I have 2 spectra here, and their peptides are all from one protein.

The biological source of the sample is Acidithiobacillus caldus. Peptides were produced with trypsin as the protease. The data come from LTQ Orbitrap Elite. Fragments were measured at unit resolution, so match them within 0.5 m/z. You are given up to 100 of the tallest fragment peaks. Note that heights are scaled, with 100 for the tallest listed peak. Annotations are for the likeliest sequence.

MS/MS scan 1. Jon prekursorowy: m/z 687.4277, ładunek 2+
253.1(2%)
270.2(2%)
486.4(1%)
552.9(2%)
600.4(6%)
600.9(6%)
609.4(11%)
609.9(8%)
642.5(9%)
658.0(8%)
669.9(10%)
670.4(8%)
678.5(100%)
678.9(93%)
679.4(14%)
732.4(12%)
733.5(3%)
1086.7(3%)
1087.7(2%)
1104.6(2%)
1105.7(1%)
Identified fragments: {"486.4": "y4", "642.5": "y5 +R", "732.4": "b6", "253.1": "b2-NH3", "600.4": "b5-NH3", "678.5": "p-H2O++", "733.5": "b6 M+1"}
ID: LRPLHDRVVIR
Chance of being right: 99%

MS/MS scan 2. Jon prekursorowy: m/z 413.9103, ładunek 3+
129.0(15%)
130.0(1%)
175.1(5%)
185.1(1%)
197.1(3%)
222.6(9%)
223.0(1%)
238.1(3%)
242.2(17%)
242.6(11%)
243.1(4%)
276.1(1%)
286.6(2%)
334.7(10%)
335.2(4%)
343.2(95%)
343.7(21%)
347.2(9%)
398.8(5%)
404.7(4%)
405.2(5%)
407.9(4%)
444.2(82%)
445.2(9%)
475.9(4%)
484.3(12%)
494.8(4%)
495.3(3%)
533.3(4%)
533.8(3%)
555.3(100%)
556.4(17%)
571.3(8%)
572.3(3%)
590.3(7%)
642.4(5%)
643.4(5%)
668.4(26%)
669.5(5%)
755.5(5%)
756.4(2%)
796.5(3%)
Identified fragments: {"175.1": "y1 +R", "347.2": "y3 +GD", "444.2": "y4 +P", "222.6": "y4++", "343.2": "y6++ +LK", "571.3": "y10++", "129.0": "b2++ +VR", "555.3": "b5 +ALD", "668.4": "b6 +L", "796.5": "b7 +K", "398.8": "b7++", "475.9": "b9++ +PG", "533.3": "b10++ +D", "238.1": "b2-H2O", "445.2": "y4 M+1", "556.4": "b5 M+1", "669.5": "b6 M+1"}
ID: VRALDLKPGDR
Chance of being right: 99%

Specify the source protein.
Co-chaperonin GroES (groES, A0A1E7YR33).

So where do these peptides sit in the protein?
LRPLHDRVVIR (3-13), VRALDLKPGDR (54-64).

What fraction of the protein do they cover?
Of 96 residues, they cover 22 (23%).